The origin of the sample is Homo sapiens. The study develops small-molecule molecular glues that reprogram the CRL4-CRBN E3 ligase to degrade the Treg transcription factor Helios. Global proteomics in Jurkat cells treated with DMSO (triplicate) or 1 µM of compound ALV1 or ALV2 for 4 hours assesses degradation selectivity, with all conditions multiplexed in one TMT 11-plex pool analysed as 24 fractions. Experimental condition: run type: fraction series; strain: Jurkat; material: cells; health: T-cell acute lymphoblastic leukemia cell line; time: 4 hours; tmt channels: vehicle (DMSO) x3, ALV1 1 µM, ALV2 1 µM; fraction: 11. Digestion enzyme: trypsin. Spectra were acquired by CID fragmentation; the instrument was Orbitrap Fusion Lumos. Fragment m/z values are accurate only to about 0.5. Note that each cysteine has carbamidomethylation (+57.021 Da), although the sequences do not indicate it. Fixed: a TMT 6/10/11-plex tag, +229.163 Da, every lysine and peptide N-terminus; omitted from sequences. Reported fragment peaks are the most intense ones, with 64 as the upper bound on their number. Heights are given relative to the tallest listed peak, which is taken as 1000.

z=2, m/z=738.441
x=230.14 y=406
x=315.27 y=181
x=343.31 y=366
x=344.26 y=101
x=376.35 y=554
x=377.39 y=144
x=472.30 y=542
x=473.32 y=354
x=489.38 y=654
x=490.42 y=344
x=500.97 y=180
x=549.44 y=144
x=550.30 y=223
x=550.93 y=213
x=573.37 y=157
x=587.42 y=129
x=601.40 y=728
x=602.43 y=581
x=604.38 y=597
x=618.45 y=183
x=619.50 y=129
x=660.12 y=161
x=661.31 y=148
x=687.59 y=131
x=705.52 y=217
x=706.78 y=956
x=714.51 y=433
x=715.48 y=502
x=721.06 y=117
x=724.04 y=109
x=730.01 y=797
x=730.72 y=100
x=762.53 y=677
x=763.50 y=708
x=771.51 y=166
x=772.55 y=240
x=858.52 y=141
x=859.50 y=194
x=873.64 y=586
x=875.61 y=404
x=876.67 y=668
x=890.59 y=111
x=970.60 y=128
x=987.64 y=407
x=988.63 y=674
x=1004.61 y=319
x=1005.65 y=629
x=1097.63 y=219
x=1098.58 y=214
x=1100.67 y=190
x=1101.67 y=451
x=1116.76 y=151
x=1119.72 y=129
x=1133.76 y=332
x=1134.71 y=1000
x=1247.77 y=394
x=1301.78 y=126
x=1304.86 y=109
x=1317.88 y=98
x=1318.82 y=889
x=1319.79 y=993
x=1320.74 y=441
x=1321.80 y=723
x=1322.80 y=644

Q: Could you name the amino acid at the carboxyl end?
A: Lysine, K.

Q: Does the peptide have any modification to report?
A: None.

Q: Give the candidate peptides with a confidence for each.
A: IEELGSELK
Reliability: secure

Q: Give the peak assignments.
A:
ion	m/z
b3	601.40
y5	762.53
y2	489.38
y1	376.35
b2	472.30
b4	714.51
b7	987.64
y6	875.61
b1	343.31
y8	1133.76
y7	1004.61
y4	705.52
b8	1100.67
y3	618.45
a1	315.27
b5	771.51
a3	573.37
y8-NH3	1116.76
y1+i	377.39
b6	858.52

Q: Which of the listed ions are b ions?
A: b1, b2, b3, b4, b5, b6, b7 and b8.

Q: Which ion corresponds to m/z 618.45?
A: The peak at m/z 618.45 is assigned to y3, which represents the last 3 residues (ELK), charge 1+.